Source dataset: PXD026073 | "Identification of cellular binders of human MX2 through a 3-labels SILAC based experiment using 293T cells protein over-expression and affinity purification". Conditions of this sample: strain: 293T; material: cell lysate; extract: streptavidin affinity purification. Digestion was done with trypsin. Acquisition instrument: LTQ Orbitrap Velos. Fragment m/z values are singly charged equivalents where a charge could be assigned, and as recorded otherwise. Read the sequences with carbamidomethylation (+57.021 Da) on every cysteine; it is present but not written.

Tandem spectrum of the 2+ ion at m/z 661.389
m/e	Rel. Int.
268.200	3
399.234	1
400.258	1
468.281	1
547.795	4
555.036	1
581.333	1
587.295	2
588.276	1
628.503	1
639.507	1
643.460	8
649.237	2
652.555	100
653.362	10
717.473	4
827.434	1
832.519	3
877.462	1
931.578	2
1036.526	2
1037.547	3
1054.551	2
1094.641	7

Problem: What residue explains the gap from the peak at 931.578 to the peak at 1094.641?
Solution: Gap: 163.063 | Match: tyrosine (Y) | Residue mass: 163.063

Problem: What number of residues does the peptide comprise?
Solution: 11 residues long.

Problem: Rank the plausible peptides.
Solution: QVYVDK[+8.0142]LAELK[+8.0142], probability 99%

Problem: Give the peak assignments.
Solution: 268.200 = y2 +LK[+8.0142] | 468.281 = y4 +AE | 717.473 = y6 +K[+8.0142]L | 832.519 = y7 +D | 931.578 = y8 +V | 1094.641 = y9 +Y | 1054.551 = b9 | 587.295 = b5-18 | 588.276 = b5-17 | 1036.526 = b9-18 | 1037.547 = b9-17

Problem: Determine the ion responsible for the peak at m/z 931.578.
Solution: The peak at m/z 931.578 is y8: the last 8 residues (VDKLAELK), charge 1+.

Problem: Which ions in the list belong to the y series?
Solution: y2, y4, y6, y7, y8 and y9.

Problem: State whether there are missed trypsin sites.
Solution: Missed cleavages: none.

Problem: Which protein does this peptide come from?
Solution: Heat shock 70 kDa protein 4 (HSPA4, P34932), residues 669 to 679.